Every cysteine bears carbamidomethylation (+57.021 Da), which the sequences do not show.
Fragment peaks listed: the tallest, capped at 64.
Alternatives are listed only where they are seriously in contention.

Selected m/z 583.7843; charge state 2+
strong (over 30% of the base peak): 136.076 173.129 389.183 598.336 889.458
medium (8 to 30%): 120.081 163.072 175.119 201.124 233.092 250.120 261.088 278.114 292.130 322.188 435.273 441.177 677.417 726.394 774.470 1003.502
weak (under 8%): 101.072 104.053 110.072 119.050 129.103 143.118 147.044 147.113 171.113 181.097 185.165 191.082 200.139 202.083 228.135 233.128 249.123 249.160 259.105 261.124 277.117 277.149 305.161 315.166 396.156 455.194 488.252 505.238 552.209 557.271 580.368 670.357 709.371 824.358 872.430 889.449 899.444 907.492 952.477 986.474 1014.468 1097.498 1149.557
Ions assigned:
mz,ion
175.119,y1+
322.188,y2+
435.273,y3+
598.336,y4+
726.394,y5+
889.458,y6+
1003.502,y7+
278.114,b2+
441.177,b3+
305.161,y2-NH3+
709.371,y5-NH3+
872.430,y6-NH3+
986.474,y7-NH3+
261.088,b2-NH3+
552.209,b4-NH3+
250.120,a2+
292.130,int(YQ)
455.194,int(YQY)
101.072,immonium Q
120.081,immonium F
136.076,immonium Y
Possible peptides:
1. YNYQYIFR (99%)
Modified residues: none
Chemical formula: C57H75N13O14
Mass error: -1.4 ppm
Bond coverage: 7 of 7
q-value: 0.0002
Protein: Serine/threonine-protein phosphatase (Tb05.45E22.710, Q57Z11)
Species: Trypanosoma brucei
Order not fixed by the main ion series: none

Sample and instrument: This one is from Trypanosoma brucei. Experimental condition: material: cells; time: bloodstream form. Enzymatic digestion was performed using trypsin. The data come from Q Exactive. Note that fragments of known charge are reported as if singly charged.